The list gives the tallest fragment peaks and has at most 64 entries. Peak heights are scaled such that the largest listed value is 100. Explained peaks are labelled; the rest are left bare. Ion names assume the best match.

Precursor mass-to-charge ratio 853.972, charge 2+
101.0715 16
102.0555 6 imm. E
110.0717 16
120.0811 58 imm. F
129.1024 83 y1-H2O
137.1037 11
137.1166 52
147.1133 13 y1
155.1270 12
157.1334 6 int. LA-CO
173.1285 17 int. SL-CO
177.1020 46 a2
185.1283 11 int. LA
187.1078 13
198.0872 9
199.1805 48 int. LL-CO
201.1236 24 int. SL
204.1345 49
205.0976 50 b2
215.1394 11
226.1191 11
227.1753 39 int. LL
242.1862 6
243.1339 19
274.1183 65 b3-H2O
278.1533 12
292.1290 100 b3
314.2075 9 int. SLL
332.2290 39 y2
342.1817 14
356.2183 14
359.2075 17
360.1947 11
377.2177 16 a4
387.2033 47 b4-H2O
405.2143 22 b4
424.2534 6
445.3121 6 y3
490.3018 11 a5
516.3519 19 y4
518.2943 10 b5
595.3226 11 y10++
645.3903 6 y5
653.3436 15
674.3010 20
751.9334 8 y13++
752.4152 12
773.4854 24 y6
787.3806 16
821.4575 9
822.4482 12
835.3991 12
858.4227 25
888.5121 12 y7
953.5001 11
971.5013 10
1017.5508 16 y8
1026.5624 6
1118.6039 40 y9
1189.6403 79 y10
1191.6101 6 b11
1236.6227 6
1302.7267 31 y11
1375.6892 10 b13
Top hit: GFSLLATEDKEALK[+57.0215]K [0.65]; alternatively GFSLLATEDKEALKK[+57.0215] [0.10]; alternatively another sequence or form [0.25]

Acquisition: Origin (species): Homo sapiens. Conditions of this sample: strain: HEK293T; material: nuclear extract pull-down; extract: mononucleosome pull-down, in-gel digest; bait: H2AK119ub1 mononucleosome and unmodified H2A mononucleosome mixed. Proteolysis was carried out with trypsin. Instrument used: Q Exactive. Fragmentation used: HCD.